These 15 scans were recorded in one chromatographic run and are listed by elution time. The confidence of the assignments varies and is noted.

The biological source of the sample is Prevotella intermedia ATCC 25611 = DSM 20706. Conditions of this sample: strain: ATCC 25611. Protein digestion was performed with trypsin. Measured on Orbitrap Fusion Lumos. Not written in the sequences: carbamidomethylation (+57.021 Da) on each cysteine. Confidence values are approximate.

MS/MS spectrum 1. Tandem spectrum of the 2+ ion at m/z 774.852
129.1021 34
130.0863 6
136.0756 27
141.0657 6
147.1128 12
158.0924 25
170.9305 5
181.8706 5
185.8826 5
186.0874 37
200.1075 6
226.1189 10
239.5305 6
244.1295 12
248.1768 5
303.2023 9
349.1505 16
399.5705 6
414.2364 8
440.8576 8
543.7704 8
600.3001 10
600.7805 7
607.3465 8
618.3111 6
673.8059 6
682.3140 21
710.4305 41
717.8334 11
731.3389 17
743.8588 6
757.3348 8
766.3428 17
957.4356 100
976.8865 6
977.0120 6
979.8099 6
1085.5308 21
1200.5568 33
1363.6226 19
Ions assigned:
  147.11 y1
  303.20 y3
  414.24 y4
  600.30 y6
  731.34 y7
  957.44 y9
  1085.53 y10
  1200.56 y11
  600.78 y11++
  1363.62 y12
  682.31 y12++
  717.83 y13++
  186.09 b2
  349.15 b3
  129.10 y1-H2O
  130.09 y1-NH3
  673.81 y12-NH3++
  158.09 a2
  766.34 precursor-NH3++
  244.13 int(DK)
  136.08 imm Y
Proposed peptide: NAYDKPEMGEE(-h2o)GVK
Estimated probability: 0.60
Runners-up: NAYDKPEMGE(-h2o)EGVK - 0.25; other - 0.15

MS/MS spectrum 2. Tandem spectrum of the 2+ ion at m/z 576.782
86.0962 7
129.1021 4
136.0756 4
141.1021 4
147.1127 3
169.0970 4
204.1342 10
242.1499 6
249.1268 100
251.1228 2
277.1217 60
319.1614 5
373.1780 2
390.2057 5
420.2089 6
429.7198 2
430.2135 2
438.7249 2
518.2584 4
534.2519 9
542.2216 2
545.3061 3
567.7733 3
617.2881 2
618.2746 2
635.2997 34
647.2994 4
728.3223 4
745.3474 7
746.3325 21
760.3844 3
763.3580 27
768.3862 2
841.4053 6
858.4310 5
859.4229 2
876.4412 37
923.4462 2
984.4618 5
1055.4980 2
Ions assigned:
  147.11 y1
  204.13 y2
  319.16 y3
  420.21 y4
  534.25 y5
  635.30 y6
  763.36 y7
  876.44 y8
  438.72 y8++
  277.12 b2
  390.21 b3
  129.10 y1-H2O
  617.29 y6-H2O
  618.27 y6-NH3
  745.35 y7-H2O
  746.33 y7-NH3
  373.18 y7-H2O++
  858.43 y8-H2O
  859.42 y8-NH3
  429.72 y8-H2O++
  430.21 y8-NH3++
  249.13 a2
  567.77 precursor-H2O++
  242.15 int(LQ)
  86.10 imm L/I
Proposed peptide: M(diox)LLQTNTDGK
Estimated probability: 0.85
Runners-up: other - 0.15

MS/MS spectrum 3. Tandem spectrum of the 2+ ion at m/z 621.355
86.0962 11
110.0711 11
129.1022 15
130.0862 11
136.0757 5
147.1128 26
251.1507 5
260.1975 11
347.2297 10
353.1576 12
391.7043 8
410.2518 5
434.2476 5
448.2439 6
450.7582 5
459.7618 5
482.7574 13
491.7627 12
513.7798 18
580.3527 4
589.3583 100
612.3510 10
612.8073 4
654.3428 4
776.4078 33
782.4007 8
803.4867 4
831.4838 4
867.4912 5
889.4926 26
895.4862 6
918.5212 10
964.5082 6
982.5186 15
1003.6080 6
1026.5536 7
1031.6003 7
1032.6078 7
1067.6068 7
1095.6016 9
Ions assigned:
  147.11 y1
  260.20 y2
  347.23 y3
  410.25 b3
  654.34 b5
  782.40 b6
  391.70 b6++
  895.49 b7
  448.24 b7++
  982.52 b8
  491.76 b8++
  1095.60 b9
  129.10 y1-H2O
  130.09 y1-NH3
  831.48 b7-CH4SO
  918.52 b8-CH4SO
  964.51 b8-H2O
  482.76 b8-H2O++
  1031.60 b9-CH4SO
  867.49 a7
  1067.61 a9
  589.36 precursor-CH4SO++
  612.35 precursor-H2O++
  86.10 imm L/I
  1032.61 b9-CH4SO 13C
Proposed peptide: (+26)-LNRPM(ox)QLSIK
Estimated probability: 0.60
Runners-up: other - 0.40

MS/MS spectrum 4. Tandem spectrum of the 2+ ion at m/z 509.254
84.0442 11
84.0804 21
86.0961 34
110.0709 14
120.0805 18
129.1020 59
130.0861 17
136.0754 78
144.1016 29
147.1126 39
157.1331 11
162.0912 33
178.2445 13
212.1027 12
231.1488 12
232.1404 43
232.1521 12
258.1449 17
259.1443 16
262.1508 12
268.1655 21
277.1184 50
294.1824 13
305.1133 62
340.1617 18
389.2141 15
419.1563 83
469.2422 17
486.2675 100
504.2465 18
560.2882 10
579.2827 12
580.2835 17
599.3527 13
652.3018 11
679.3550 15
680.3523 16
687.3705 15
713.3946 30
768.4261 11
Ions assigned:
  147.11 y1
  389.21 y3
  486.27 y4
  599.35 y5
  713.39 y6
  305.11 b2
  419.16 b3
  129.10 y1-H2O
  130.09 y1-NH3
  258.14 y2-NH3
  469.24 y4-NH3
  162.09 a1
  277.12 a2
  212.10 int(PN)
  340.16 int(PNQ)
  84.04 imm Q-NH3
  84.08 imm K-NH3
  86.10 imm L/I
  136.08 imm Y
Proposed peptide: (+26)-YDNLPNQK
Estimated probability: 0.90

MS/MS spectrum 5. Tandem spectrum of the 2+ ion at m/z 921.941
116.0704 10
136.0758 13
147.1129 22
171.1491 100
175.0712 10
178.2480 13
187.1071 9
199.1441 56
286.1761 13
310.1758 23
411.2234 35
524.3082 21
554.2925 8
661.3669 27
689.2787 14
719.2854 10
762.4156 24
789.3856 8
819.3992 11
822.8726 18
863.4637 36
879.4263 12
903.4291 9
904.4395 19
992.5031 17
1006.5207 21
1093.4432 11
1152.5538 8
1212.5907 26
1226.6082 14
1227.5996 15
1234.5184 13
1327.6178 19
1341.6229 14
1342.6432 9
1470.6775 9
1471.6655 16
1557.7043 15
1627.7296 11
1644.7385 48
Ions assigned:
  147.11 y1
  310.18 y2
  411.22 y3
  524.31 y4
  661.37 y5
  762.42 y6
  863.46 y7
  992.50 y8
  1212.59 y10
  1327.62 y11
  1470.68 y12
  1557.70 y13
  1644.74 y14
  822.87 y14++
  199.14 b2
  286.18 b3
  171.15 a2
  175.07 int(SS)
  187.11 int(VS)
  136.08 imm Y
Proposed peptide: VVSSE(me)DGYETTHITYK
Estimated probability: 0.50
Runners-up: VVSSEDGYE(me)TTHITYK - 0.35; VVSSED(me)GYETTHITYK - 0.05

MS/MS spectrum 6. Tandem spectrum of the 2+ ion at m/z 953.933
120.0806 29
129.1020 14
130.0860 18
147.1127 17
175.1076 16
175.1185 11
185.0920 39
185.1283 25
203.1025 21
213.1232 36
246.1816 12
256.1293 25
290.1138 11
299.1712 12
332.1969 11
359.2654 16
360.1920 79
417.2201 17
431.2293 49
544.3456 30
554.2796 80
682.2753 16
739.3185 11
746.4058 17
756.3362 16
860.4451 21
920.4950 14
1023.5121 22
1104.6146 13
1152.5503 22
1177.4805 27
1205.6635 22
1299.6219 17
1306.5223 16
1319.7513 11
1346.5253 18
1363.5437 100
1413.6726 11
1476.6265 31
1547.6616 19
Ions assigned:
  175.12 y1
  417.22 y4
  554.28 y5
  756.34 y7
  1177.48 y10
  1306.52 y11
  1363.54 y12
  682.28 y12++
  1476.63 y13
  213.12 b2
  360.19 b3
  431.23 b4
  1547.66 b14
  739.32 y7-NH3
  1346.53 y12-NH3
  185.13 a2
  332.20 a3
  120.08 imm F
Proposed peptide: (ac)-GLFAIGECNFSDHGANR
Estimated probability: 0.80
Runners-up: other - 0.20

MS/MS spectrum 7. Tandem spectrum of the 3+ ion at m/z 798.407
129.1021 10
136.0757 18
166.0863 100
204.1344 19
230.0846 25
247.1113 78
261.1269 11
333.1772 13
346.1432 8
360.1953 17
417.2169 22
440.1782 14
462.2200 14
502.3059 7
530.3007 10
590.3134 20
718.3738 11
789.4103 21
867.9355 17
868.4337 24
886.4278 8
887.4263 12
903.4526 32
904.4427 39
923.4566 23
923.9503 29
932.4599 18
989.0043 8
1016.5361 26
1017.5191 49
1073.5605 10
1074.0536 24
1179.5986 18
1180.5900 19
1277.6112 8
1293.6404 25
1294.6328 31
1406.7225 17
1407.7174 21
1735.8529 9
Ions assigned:
  204.13 y2
  333.18 y3
  462.22 y4
  590.31 y5
  718.37 y6
  789.41 y7
  903.45 y8
  1016.54 y9
  1179.60 y10
  1294.63 y11
  1407.72 y12
  1735.85 y16
  868.43 y16++
  932.46 y17++
  989.00 y18++
  1017.52 y19++
  1074.05 y20++
  247.11 b2
  360.20 b3
  417.22 b4
  530.30 b5
  887.43 b9
  129.10 y1-H2O
  886.43 y8-NH3
  1277.61 y11-NH3
  923.46 y17-H2O++
  923.95 y17-NH3++
  502.31 a5
  261.13 int(M(ox)L)
  136.08 imm Y
Proposed peptide: VM(ox)LGIQGGDVLN(deam)YINAQKEEGK
Estimated probability: 0.85
Runners-up: VM(ox)LGIQGGDVLNYIN(deam)AQKEEGK - 0.05

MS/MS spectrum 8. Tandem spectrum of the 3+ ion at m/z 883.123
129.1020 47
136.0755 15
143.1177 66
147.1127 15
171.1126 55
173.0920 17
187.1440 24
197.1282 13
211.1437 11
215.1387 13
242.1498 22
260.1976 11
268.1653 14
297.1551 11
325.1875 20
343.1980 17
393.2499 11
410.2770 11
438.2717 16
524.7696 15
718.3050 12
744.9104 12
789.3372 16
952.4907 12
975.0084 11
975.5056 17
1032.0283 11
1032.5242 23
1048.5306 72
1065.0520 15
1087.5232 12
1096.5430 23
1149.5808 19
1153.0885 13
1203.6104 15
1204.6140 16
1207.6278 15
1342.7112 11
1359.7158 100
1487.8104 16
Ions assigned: nothing assigned
Proposed peptide: no peptide assigned

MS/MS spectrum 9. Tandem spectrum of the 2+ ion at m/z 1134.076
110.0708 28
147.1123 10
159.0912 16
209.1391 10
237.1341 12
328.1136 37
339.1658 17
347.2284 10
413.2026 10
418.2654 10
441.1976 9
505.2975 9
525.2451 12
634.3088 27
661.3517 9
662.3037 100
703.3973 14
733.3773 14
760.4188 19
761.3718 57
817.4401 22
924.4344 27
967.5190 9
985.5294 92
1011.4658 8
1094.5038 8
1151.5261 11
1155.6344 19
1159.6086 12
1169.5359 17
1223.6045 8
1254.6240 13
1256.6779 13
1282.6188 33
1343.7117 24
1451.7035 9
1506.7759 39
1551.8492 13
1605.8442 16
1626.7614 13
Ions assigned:
  147.11 y1
  347.23 y3
  418.27 y4
  505.30 y5
  703.40 y7
  760.42 y8
  817.44 y9
  985.53 y11
  1155.63 y13
  1256.68 y14
  1343.71 y15
  1506.78 y16
  1605.84 y17
  339.17 b4
  525.25 b5
  662.30 b6
  761.37 b7
  924.43 b8
  1011.47 b9
  1169.54 b11
  1282.62 b12
  967.52 y11-H2O
  1094.50 b10-H2O
  1151.53 b11-H2O
  634.31 a6
  733.38 a7
  1254.62 a12
  209.14 int(HV-CO)
  237.13 int(HV)
  110.07 imm H
  159.09 imm W
Proposed peptide: ID(-h2o)AGWHVYSTGLPAGGPTSASIK
Estimated probability: 0.85
Runners-up: other - 0.15

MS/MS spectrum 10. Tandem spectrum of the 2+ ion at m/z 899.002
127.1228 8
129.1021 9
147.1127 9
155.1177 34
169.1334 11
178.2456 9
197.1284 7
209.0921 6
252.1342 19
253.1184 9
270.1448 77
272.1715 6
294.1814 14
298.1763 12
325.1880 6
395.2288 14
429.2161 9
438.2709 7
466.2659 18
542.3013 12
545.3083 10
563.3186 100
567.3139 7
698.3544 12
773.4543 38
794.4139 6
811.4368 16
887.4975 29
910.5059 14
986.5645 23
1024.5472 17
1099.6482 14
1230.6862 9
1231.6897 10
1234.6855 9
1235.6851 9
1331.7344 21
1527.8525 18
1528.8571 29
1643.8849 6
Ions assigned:
  147.11 y1
  294.18 y2
  395.23 y3
  563.32 y5
  773.45 y7
  887.50 y8
  986.56 y9
  1099.65 y10
  1230.69 y11
  1527.85 y14
  155.12 b1
  270.14 b2
  466.27 b4
  567.31 b5
  698.35 b6
  811.44 b7
  910.51 b8
  1024.55 b9
  1234.69 b11
  1331.73 b12
  129.10 y1-H2O
  545.31 y5-H2O
  252.13 b2-H2O
  253.12 b2-NH3
  794.41 b7-NH3
  127.12 a1
  438.27 a4
  169.13 int(PV-CO)
  197.13 int(PV)
  298.18 int(PVT)
  325.19 int(NPL)
  429.22 int(PVTM)
  542.30 int(PVTML)
  1231.69 y11 13C
  1235.69 b11 13C
  1528.86 y14 13C
Proposed peptide: (+26)-KDPVTMLVNPLPATFK
Estimated probability: 0.90

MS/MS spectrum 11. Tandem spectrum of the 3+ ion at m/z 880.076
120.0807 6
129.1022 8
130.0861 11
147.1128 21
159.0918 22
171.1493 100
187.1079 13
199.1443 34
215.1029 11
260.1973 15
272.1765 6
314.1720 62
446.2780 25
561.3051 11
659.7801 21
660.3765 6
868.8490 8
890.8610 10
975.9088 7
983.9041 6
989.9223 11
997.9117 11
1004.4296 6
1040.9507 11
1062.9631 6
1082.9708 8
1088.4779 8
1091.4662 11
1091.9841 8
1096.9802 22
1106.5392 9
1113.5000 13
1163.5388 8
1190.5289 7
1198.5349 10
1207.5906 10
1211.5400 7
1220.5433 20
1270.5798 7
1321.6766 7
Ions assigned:
  147.11 y1
  260.20 y2
  446.28 y3
  561.31 y4
  660.38 y5
  1106.54 y9
  1207.59 y10
  1062.96 y18++
  1113.50 y19++
  1220.54 y21++
  199.14 b2
  314.17 b3
  129.10 y1-H2O
  130.09 y1-NH3
  1211.54 y21-H2O++
  171.15 a2
  187.11 int(SV)
  215.10 int(VD)
  159.09 imm W
Proposed peptide: VVDVTTNSSVYDITTSEEVDWLK with a calcium ion in place of two protons (+37.947 Da); the site is not settled
Estimated probability: 0.90

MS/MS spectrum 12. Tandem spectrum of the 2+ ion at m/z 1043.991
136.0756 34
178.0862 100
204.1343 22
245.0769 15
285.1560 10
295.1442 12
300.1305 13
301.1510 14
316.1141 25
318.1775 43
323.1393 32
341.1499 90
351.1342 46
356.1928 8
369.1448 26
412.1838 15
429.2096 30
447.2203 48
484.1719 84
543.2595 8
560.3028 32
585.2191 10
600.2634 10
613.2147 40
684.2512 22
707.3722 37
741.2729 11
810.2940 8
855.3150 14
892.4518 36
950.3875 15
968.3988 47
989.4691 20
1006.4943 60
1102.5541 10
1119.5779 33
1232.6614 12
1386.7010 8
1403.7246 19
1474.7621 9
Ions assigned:
  204.13 y2
  318.18 y3
  447.22 y4
  560.30 y5
  707.37 y6
  892.45 y8
  1006.49 y9
  1119.58 y10
  1232.66 y11
  1403.72 y13
  1474.76 y14
  369.14 b2
  484.17 b3
  613.21 b4
  684.25 b5
  741.27 b6
  855.32 b7
  968.40 b8
  301.15 y3-NH3
  429.21 y4-H2O
  989.47 y9-NH3
  1102.55 y10-NH3
  1386.70 y13-NH3
  351.13 b2-H2O
  950.39 b8-H2O
  178.09 a1
  341.15 a2
  585.22 a4
  245.08 int(DE)
  285.16 int(GNL)
  300.13 int(NGQ)
  316.11 int(DEA)
  356.19 int(AGNL)
  136.08 imm Y
Proposed peptide: (ac)-YYDEAGNLINGQFIENGK
Estimated probability: 0.90

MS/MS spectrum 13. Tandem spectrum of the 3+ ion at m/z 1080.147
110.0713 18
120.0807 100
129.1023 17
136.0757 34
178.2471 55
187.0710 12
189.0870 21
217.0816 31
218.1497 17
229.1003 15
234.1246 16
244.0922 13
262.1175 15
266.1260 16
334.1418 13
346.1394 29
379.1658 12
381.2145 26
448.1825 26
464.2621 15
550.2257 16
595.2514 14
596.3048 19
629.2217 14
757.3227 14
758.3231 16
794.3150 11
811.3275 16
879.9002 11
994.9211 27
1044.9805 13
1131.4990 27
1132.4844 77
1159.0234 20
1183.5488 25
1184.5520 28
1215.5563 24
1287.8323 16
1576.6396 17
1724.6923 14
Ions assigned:
  218.15 y2
  381.21 y3
  757.32 y6
  379.17 y6++
  1132.48 y9
  1576.64 y13
  994.92 y16++
  217.08 b2
  811.33 b7
  129.10 y1-H2O
  346.14 b3-H2O
  1044.98 b19-H2O++
  1159.02 b21-H2O++
  189.09 a2
  187.07 int(GE)
  229.10 int(PM)
  234.12 int(NF-CO)
  244.09 int(EN)
  262.12 int(NF)
  266.13 int(HQ)
  334.14 int(FGE)
  448.18 int(FGEN)
  110.07 imm H
  120.08 imm F
  136.08 imm Y
Proposed peptide: DTFGENFIGVGIHQFNQSDPMFCTN(deam)YAK
Estimated probability: 0.85
Runners-up: other - 0.15

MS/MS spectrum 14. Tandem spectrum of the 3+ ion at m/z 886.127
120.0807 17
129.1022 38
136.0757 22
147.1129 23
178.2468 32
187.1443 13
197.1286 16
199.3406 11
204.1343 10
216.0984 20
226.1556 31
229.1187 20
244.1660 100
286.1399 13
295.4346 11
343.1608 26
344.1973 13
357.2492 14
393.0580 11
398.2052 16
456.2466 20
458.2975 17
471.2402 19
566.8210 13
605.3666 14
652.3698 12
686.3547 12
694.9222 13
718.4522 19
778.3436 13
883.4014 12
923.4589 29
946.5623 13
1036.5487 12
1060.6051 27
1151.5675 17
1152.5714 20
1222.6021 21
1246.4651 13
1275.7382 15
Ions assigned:
  147.11 y1
  244.17 y2
  357.25 y3
  458.30 y4
  605.37 y5
  718.45 y6
  946.56 y8
  1060.61 y9
  398.21 b7++
  923.46 b8
  1036.55 b9
  1151.57 b10
  1222.60 b11
  129.10 y1-H2O
  226.16 y2-H2O
  229.12 int(LD)
  343.16 int(LDN)
  456.25 int(INDI)
  120.08 imm F
  1152.57 b10 13C
Proposed peptide: KLD(-h2o)LDNNQLDACTINDILFTIPK
Estimated probability: 0.40
Runners-up: KLDLD(-h2o)NNQLDACTINDILFTIPK - 0.40; other - 0.20

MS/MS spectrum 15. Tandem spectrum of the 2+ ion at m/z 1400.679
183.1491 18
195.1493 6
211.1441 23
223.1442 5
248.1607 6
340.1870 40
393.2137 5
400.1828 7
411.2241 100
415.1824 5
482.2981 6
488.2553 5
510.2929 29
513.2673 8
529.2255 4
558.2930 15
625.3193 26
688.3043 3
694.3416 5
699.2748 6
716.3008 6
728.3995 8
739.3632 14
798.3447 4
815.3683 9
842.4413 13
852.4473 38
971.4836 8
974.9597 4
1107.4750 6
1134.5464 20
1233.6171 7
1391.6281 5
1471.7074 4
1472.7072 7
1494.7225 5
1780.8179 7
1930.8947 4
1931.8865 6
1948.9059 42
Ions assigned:
  248.16 y2
  558.29 y4
  728.40 y6
  842.44 y7
  971.48 y8
  1134.55 y9
  1233.62 y10
  1494.72 y12
  1780.82 y16
  1948.91 y18
  974.96 y18++
  211.14 b2
  340.19 b3
  411.22 b4
  510.29 b5
  625.32 b6
  739.36 b7
  852.45 b8
  1930.89 y18-H2O
  1931.89 y18-NH3
  393.21 b4-H2O
  183.15 a2
  482.30 a5
  400.18 int(AVDN)
  415.18 int(EAVD)
Proposed peptide: (+26)-ALEAVDNIPAGGGDNFVYENGIFYTK
Estimated probability: 0.90